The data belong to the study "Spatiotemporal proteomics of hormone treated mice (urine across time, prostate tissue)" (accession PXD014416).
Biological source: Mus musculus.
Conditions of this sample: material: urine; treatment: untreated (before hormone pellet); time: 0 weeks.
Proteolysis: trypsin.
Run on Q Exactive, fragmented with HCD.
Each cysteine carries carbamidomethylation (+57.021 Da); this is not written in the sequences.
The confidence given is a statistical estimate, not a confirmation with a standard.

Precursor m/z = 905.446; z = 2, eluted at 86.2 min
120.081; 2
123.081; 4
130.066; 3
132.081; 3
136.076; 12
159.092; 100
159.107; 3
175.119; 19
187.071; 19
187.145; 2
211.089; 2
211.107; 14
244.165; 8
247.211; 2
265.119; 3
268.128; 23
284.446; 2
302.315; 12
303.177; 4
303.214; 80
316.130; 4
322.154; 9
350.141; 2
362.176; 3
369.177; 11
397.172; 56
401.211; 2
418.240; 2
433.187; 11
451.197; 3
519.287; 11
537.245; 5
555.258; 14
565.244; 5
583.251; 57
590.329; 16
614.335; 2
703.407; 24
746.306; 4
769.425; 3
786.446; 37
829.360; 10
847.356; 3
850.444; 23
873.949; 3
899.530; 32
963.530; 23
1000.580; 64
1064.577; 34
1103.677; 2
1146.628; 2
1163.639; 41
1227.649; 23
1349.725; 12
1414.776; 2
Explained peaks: imm(W) (159.092); y(2) (303.214); y(9)-CH4SO (1000.580); b(5) (583.251); b(4) (397.172); y(10)-CH4SO (1163.639); y(7)-CH4SO (786.446); y(9) (1064.577); y(8)-CH4SO (899.530); y(6) (703.407); y(7) (850.444); y(8) (963.530); b(3) (268.128); y(10) (1227.649); y(1) (175.119); GE internal (187.071); y(5) (590.329); b(2) (211.107); a(5) (555.258); imm(Y) (136.076); y(11)-CH4SO (1349.725); a(4) (369.177); WYT-H2O internal (433.187); y(4) (519.287); b(7)-H2O (829.360); b(5)-H2O (565.244); EW internal (316.130); b(6) (746.306); WYT internal (451.197); b(7) (847.356); TIM[Oxidation] internal (362.176); YT internal (265.119); y(3) (418.240); y(3)-NH3 (401.211)
Possible sequences:
- IN[Ammonia-loss]GEWYTIM[Oxidation]LATDKR - 75%
- another sequence or form - 25%